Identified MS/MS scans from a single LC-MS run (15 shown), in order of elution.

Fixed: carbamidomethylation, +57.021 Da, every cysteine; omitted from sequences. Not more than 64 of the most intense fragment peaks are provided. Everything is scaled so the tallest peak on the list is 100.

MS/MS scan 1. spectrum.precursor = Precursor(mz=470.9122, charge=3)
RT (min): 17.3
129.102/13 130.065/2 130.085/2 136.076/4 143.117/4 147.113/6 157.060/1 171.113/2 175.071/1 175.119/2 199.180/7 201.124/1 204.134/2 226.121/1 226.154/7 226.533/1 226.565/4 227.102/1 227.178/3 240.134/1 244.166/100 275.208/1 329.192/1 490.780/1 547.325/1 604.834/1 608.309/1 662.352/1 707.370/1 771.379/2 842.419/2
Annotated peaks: 147.113 is y1+ +K; 490.780 is y8++; 547.325 is y9++ +I; 604.834 is y10++ +D; 662.352 is y11++ +D; 129.102 is y1-H2O+; 130.085 is y1-NH3+; 175.071 is a2+; 136.076 is imm. Y
Plausible peptides:
1. SDDIKGRTEVYK (90%)
Calculated monoisotopic mass: 1409.7151 Da

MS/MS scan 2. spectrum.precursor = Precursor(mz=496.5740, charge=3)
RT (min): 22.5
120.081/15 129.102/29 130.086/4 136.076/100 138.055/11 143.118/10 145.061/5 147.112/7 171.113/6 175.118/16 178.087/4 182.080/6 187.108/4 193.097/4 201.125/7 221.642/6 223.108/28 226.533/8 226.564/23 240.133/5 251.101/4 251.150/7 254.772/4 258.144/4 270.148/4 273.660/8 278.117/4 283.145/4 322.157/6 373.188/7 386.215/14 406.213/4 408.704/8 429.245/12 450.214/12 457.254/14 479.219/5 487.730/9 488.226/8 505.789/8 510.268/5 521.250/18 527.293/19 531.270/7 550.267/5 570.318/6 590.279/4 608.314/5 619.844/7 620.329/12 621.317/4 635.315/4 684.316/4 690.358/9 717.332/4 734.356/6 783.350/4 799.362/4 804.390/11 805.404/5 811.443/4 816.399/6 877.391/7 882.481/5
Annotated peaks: 175.118 is y1+ +R; 322.157 is y2+ +M(ox); 450.214 is y3+ +Q; 521.250 is y4+ +A; 684.316 is y5+ +Y; 527.293 is b6+; 690.358 is b7+ +Y; 804.390 is b8+ +N; 386.215 is y3-CH4SO+; 457.254 is y4-CH4SO+; 734.356 is y6-CH4SO+; 510.268 is b6-NH3+; 136.076 is imm. Y
Plausible peptides:
1. KGGNIGYNYAQM(ox)R (99%)
Calculated monoisotopic mass: 1486.6987 Da

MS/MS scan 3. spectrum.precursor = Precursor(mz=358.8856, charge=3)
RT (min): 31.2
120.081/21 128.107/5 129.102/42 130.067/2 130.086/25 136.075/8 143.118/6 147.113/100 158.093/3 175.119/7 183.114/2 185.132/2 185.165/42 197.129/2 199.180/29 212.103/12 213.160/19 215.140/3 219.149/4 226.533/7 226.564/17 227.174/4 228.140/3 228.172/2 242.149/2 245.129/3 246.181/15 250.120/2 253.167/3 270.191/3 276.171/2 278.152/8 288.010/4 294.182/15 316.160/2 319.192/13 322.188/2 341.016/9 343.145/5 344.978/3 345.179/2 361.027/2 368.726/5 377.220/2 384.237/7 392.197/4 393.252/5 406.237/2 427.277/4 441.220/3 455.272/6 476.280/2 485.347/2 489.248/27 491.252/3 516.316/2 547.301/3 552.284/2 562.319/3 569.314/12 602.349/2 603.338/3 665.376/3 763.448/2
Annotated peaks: 147.113 is y1+ +K; 294.182 is y2+ +F; 393.252 is y3+ +V; 197.129 is y3++; 270.191 is b2+ +IR; 384.237 is b3+ +N; 455.272 is b4+ +A; 228.140 is b4++; 569.314 is b5+ +N; 129.102 is y1-H2O+; 130.086 is y1-NH3+; 276.171 is y2-H2O+; 253.167 is b2-NH3+; 552.284 is b5-NH3+; 665.376 is b6-NH3+; 427.277 is a4+; 120.081 is imm. F
Plausible peptides:
1. IRNANLVFK (99%)
Calculated monoisotopic mass: 1073.6346 Da

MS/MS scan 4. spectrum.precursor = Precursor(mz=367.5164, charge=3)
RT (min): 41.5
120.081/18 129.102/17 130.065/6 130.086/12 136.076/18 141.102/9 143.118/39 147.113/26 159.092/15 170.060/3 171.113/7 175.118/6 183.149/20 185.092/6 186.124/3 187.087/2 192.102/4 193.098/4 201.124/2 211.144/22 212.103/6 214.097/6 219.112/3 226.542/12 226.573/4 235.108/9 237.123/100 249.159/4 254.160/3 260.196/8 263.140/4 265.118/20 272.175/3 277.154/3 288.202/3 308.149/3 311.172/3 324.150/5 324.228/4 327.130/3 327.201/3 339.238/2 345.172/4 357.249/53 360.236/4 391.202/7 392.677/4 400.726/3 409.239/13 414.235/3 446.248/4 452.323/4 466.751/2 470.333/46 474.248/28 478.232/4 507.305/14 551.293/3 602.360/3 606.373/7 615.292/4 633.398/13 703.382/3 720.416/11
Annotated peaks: 147.113 is y1+ +K; 391.202 is y3+ +PM(ox); 478.232 is y4+ +S; 615.292 is y5+ +H; 308.149 is y5++; 129.102 is y1-H2O+; 130.086 is y1-NH3+; 327.201 is y3-CH4SO+; 414.235 is y4-CH4SO+; 551.293 is y5-CH4SO+; 392.677 is y6-NH3++; 272.175 is a2+; 159.092 is imm. W
Plausible peptides:
1. LWWHSPM(ox)K (90%)
Calculated monoisotopic mass: 1099.5273 Da
Likely also present: GLDPNVFGKR (3+), giving 171.113 is b2+; 175.118 is y1+; 360.236 is y3+; 507.305 is y4+; 606.373 is y5+; 720.416 is y6+

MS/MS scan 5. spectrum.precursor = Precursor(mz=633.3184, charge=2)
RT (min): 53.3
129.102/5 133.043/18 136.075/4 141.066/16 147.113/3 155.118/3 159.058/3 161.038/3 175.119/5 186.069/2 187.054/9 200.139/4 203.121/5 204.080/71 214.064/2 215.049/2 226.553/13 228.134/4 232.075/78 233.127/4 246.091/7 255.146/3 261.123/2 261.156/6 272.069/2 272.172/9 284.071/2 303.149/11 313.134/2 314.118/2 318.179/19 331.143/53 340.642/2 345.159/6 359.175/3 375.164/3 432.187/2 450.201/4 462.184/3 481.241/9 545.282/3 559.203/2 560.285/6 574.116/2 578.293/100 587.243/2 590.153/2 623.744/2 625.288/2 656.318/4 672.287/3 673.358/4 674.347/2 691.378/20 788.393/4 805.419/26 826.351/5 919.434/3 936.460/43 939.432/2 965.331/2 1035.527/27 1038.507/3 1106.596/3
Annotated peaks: 175.119 is y1+ +R; 826.351 is y7+; 939.432 is y8+ +L; 1038.507 is y9+ +V; 228.134 is b2+ +QV; 340.642 is y5-H2O++; 560.285 is y10-H2O++; 200.139 is a2+; 133.043 is imm. C(cam)
Plausible peptides:
1. QVVLGACDTFR (90%)
Calculated monoisotopic mass: 1264.6234 Da
Likely also present: CAVMNLPYGGGK (2+), giving 147.113 is y1+; 232.075 is b2+; 261.156 is y3+; 318.179 is y4+; 331.143 is b3+; 462.184 is b4+; 481.241 is y5+; 578.293 is y6+; 691.378 is y7+; 805.419 is y8+; 936.460 is y9+; 1035.527 is y10+

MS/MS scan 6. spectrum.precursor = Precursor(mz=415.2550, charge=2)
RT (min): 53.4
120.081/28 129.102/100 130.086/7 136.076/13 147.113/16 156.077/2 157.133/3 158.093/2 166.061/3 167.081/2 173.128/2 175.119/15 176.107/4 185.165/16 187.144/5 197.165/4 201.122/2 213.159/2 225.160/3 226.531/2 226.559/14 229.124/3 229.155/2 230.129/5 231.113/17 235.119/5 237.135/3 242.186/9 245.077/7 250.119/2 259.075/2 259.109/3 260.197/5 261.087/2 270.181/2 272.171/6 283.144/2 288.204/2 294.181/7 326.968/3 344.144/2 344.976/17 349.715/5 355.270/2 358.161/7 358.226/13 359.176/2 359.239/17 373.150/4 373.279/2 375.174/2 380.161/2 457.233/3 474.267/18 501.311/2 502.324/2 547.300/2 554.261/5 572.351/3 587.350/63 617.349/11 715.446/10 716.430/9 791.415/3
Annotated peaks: 147.113 is y1+ +K; 260.197 is y2+ +L; 373.279 is y3+ +L; 502.324 is y4+ +E; 617.349 is y5+ +D; 716.430 is y6+ +V; 213.159 is b2+ +LV; 457.233 is b4+ +DE; 129.102 is y1-H2O+; 130.086 is y1-NH3+; 242.186 is y2-H2O+; 355.270 is y3-H2O+; 185.165 is a2+
Plausible peptides:
1. LVDELLK (90%)
Calculated monoisotopic mass: 828.4957 Da

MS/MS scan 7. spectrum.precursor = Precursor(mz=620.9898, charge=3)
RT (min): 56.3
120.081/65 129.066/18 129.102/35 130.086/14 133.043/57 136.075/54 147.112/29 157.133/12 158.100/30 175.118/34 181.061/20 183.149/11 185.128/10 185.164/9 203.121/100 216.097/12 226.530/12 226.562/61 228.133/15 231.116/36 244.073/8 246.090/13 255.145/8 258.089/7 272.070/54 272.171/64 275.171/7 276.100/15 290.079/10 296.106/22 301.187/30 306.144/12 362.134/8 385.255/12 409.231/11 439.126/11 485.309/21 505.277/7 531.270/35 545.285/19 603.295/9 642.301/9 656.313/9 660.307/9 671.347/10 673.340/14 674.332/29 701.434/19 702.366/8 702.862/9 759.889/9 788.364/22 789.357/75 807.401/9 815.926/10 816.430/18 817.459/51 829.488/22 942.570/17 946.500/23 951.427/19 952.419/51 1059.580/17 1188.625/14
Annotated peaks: 147.112 is y1+ +K; 505.277 is y4+ +NML; 817.459 is y7+ +PSK; 409.231 is y7++; 946.500 is y8+ +E; 1059.580 is y9+ +L; 1188.625 is y10+ +E; 702.366 is y12++ +NT; 815.926 is y14++ +LN; 231.116 is b2+ +MV; 673.340 is b6+; 129.102 is y1-H2O+; 130.086 is y1-NH3+; 807.401 is y14-NH3++; 656.313 is b6-NH3+; 203.121 is a2+; 702.862 is y12++ iso1; 816.430 is y14++ iso1
Plausible peptides:
1. MVLNNTELEPSKNMLK (99%)
Calculated monoisotopic mass: 1859.9485 Da

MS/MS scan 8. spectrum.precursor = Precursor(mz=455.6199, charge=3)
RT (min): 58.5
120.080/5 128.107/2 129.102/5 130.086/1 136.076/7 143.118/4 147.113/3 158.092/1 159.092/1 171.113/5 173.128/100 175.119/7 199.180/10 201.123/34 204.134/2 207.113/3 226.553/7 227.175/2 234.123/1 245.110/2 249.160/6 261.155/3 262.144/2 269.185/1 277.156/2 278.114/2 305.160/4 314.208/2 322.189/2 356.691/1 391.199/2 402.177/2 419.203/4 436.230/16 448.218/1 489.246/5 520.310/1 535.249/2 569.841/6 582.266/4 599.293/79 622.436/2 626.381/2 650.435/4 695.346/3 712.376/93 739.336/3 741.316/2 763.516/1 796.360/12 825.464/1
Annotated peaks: 147.113 is y1+ +K; 204.134 is y2+ +G; 261.155 is y3+ +G; 489.246 is y5+ +PM; 520.310 is y10++; 569.841 is y11++ +V; 626.381 is y12++ +I; 227.175 is b2+ +II; 650.435 is b6+; 763.516 is b7+ +L; 129.102 is y1-H2O+; 130.086 is y1-NH3+; 199.180 is a2+; 622.436 is a6+
Plausible peptides:
1. IIVARPLIPMGGK (90%)
Calculated monoisotopic mass: 1363.8374 Da
Likely also present: LGGFSWDK (2+), giving 171.113 is b2+; 448.218 is y3+; 535.249 is y4+; 739.336 is y6+; 796.360 is y7+

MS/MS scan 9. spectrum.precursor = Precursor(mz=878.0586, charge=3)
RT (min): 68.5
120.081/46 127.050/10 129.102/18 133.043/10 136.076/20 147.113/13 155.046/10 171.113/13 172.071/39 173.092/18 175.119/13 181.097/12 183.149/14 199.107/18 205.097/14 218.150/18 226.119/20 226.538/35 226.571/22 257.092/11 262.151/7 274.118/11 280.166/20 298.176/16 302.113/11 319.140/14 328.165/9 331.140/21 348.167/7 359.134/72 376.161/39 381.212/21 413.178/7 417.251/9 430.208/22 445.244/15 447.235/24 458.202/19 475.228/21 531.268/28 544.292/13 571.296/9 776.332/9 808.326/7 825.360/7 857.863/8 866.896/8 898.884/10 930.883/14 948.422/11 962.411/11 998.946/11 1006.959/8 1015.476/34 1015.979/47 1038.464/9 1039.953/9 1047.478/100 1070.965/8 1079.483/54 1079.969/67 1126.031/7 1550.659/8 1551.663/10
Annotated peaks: 147.113 is y1+ +K; 218.150 is y2+ +A; 381.212 is y3+ +Y; 962.411 is y8+; 930.883 is y15++; 1079.483 is y18++ +PTV; 172.071 is b2+ +GN; 319.140 is b3+ +F; 376.161 is b4+ +G; 475.228 is b5+ +V; 129.102 is y1-H2O+; 898.884 is y15-CH4SO++; 1047.478 is y18-CH4SO++; 1070.965 is y18-NH3++; 155.046 is b2-NH3+; 302.113 is b3-NH3+; 359.134 is b4-NH3+; 458.202 is b5-NH3+; 348.167 is a4+; 447.235 is a5+; 280.166 is internal VPT-H2O; 298.176 is internal VPT; 445.244 is internal PTVF; 120.081 is imm. F; 133.043 is imm. C(cam); 136.076 is imm. Y
Plausible peptides:
1. GNFGVPTVFVSM(ox)M(ox)RDNGSCYYAK (90%)
Calculated monoisotopic mass: 2631.1556 Da

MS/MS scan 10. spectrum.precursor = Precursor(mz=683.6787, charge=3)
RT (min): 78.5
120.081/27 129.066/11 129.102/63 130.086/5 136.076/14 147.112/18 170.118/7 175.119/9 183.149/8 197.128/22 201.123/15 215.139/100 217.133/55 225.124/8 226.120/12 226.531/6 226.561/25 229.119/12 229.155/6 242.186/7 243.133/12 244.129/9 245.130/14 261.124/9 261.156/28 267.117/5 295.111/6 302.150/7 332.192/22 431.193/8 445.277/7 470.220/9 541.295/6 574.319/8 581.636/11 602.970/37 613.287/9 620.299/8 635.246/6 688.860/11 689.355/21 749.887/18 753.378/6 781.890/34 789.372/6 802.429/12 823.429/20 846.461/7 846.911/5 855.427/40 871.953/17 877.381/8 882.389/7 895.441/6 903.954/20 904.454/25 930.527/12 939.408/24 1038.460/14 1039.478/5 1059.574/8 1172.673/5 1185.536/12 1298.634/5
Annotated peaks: 147.112 is y1+ +K; 261.156 is y2+ +N; 332.192 is y3+ +A; 445.277 is y4+ +I; 574.319 is y5+ +E; 689.355 is y6+ +D; 802.429 is y7+ +L; 930.527 is y8+ +K; 1059.574 is y9+ +E; 1172.673 is y10+ +L; 688.860 is y12++ +GM(ox); 753.378 is y13++ +E; 781.890 is y14++ +G; 855.427 is y15++ +F; 903.954 is y16++ +P; 602.970 is y16+++; 243.133 is b2+ +EI; 877.381 is b8+; 129.102 is y1-H2O+; 130.086 is y1-NH3+; 244.129 is y2-NH3+; 749.887 is y14-CH4SO++; 823.429 is y15-CH4SO++; 846.911 is y15-NH3++; 871.953 is y16-CH4SO++; 895.441 is y16-NH3++; 225.124 is b2-H2O+; 215.139 is a2+; 201.123 is internal LD-CO; 217.133 is internal PF-CO; 229.119 is internal LD; 242.186 is internal KL; 245.130 is internal PF; 302.150 is internal PFG; 431.193 is internal PFGE; 635.246 is internal PFGEGM(ox); 120.081 is imm. F; 904.454 is y16++ iso1
Plausible peptides:
1. EIPFGEGM(ox)LEKLDEIANK (99%)
Calculated monoisotopic mass: 2048.0136 Da

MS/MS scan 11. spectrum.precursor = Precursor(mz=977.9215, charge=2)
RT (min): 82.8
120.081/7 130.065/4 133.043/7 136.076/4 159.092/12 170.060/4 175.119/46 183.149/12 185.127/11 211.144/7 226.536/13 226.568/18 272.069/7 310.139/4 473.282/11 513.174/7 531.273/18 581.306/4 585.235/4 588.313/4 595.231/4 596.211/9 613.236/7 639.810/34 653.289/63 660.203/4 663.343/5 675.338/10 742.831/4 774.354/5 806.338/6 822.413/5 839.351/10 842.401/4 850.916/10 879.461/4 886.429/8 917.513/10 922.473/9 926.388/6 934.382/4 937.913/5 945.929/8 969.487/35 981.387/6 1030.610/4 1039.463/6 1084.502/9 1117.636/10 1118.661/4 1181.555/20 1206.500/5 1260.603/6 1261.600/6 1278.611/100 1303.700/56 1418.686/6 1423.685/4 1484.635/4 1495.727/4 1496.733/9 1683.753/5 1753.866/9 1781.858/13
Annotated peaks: 175.119 is y1+ +R; 473.282 is y4+ +INA; 588.313 is y5+ +D; 675.338 is y6+ +S; 822.413 is y7+ +F; 969.487 is y8+ +F; 1084.502 is y9+ +D; 1181.555 is y10+ +P; 1278.611 is y11+ +P; 639.810 is y11++; 1260.603 is y11-H2O+; 1261.600 is y11-NH3+; 513.174 is b5-NH3+; 613.236 is b6-CH4SO+; 660.203 is b6-NH3+; 945.929 is precursor-CH4SO++; 310.139 is internal PPD; 120.081 is imm. F; 159.092 is imm. W
Plausible peptides:
1. WDGNGM(ox)PPDFFSDINAR (99%)
Calculated monoisotopic mass: 1953.8316 Da

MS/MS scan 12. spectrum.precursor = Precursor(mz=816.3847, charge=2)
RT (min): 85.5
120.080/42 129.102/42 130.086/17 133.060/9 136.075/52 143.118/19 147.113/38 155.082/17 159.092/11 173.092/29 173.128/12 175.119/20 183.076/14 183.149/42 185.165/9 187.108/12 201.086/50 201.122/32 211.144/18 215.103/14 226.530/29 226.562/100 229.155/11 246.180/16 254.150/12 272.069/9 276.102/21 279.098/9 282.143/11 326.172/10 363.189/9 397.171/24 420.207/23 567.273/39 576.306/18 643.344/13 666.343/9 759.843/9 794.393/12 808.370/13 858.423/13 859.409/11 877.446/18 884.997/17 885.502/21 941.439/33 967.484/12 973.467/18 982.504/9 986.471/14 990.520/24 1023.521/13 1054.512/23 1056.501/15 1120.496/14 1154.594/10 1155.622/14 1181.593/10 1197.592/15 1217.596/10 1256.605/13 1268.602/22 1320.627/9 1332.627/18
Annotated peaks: 147.113 is y1+ +K; 363.189 is y3+ +SE; 420.207 is y4+ +G; 567.273 is y5+ +F; 666.343 is y6+ +V; 794.393 is y7+ +Q; 941.439 is y8+ +M(ox); 1054.512 is y9+ +L; 1217.596 is y10+ +Y; 1332.627 is y11+ +D; 201.086 is b2+ +EA; 129.102 is y1-H2O+; 130.086 is y1-NH3+; 990.520 is y9-CH4SO+; 183.076 is b2-H2O+; 282.143 is b3-H2O+; 397.171 is b4-H2O+; 173.092 is a2+; 120.080 is imm. F; 136.075 is imm. Y
Plausible peptides:
1. EAVDYLM(ox)QVFGSEK (99%)
Calculated monoisotopic mass: 1630.7549 Da

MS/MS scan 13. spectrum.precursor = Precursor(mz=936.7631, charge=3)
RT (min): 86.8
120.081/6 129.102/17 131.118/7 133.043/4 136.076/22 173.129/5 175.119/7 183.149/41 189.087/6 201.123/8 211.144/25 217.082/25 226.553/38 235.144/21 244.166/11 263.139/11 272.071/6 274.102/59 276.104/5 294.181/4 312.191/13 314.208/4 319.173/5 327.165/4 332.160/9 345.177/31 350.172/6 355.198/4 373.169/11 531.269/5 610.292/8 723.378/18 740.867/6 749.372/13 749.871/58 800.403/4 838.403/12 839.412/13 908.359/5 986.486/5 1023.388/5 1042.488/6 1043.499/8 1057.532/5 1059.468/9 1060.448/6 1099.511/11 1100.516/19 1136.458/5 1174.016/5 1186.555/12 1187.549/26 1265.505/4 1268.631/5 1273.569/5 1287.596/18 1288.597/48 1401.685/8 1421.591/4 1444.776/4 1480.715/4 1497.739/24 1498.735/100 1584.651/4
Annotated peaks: 244.166 is y2+ +PK; 908.359 is y7+; 1023.388 is y8+ +D; 1136.458 is y9+ +L; 1265.505 is y10+ +E; 1421.591 is y12+ +GV; 1584.651 is y13+ +Y; 1059.468 is y18++; 1273.569 is y22++; 263.139 is b2+ +VY; 350.172 is b3+ +S; 129.102 is y1-H2O+; 355.198 is y3-H2O+; 332.160 is b3-H2O+; 235.144 is a2+; 133.043 is imm. C(cam); 136.076 is imm. Y
Plausible peptides:
1. VYSIVEPLAHDYGVELDMECDEPK (90%)
Calculated monoisotopic mass: 2807.2670 Da

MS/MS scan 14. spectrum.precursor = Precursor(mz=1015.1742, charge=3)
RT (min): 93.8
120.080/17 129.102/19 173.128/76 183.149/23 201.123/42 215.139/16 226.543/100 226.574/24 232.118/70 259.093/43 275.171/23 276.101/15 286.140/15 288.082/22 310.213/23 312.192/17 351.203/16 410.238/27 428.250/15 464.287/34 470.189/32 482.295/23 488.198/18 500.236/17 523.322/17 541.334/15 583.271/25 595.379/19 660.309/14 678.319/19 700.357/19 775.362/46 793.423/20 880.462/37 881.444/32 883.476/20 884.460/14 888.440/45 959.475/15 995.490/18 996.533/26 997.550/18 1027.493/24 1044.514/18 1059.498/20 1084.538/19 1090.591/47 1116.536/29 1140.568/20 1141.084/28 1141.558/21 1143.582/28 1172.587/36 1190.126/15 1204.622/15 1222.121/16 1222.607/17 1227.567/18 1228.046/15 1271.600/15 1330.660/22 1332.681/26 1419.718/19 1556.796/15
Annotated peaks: 275.171 is y3+ +GAK; 793.423 is y8+; 880.462 is y9+ +S; 1090.591 is y11+ +PI; 1204.622 is y12+ +N; 1332.681 is y14+ +GA; 1419.718 is y15+ +S; 1556.796 is y16+ +H; 1059.498 is y21++; 1172.587 is y23++ +II; 1222.121 is y24++ +V; 201.123 is b2+ +SL; 488.198 is b5+ +DDG; 700.357 is b7+ +LV; 129.102 is y1-H2O+; 1190.126 is y24-CH4SO++; 470.189 is b5-H2O+; 583.271 is b6-H2O+; 173.128 is a2+; 286.140 is internal DGL; 288.082 is internal DDG; 120.080 is imm. F
Plausible peptides:
1. SLDDGLVIIEVEGM(ox)HSGANPISGNFSLGAK (90%)
Calculated monoisotopic mass: 3042.4968 Da

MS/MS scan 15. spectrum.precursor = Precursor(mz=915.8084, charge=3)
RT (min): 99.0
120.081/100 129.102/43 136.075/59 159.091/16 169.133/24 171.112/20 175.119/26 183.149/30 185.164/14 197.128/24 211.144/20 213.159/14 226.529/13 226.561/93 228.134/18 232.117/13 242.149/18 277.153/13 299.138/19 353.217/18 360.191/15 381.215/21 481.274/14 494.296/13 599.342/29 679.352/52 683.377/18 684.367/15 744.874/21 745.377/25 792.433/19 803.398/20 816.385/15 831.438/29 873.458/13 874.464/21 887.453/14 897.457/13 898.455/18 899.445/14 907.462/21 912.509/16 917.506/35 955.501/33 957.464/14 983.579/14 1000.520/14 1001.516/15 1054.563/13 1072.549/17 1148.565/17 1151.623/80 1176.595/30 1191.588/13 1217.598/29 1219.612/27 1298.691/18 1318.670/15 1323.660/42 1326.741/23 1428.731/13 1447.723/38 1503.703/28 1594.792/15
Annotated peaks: 175.119 is y1+ +R; 679.352 is y7+; 792.433 is y8+ +L; 955.501 is y9+ +Y; 1054.563 is y10+ +V; 1151.623 is y11+ +P; 1298.691 is y12+ +F; 1323.660 is y23++; 213.159 is b2+ +VL; 912.509 is b8+; 1072.549 is b9+ +C; 1219.612 is b10+ +F; 1318.670 is b11+ +V; 1447.723 is b12+ +E; 1594.792 is b13+ +F; 232.117 is y4-NH3++; 887.453 is b15-NH3++; 185.164 is a2+; 242.149 is internal LGA; 360.191 is internal PVY; 120.081 is imm. F; 136.075 is imm. Y
Plausible peptides:
1. VLLDRDSICFVEFPVYLGAASAFR (99%)
Calculated monoisotopic mass: 2744.3996 Da

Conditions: Organism: Fervidobacterium pennivorans DSM 9078. Sample details: strain: DSM 9078; genome: CP003260. Peptides were generated by digestion with trypsin. Analysis was carried out on Orbitrap Exploris 480.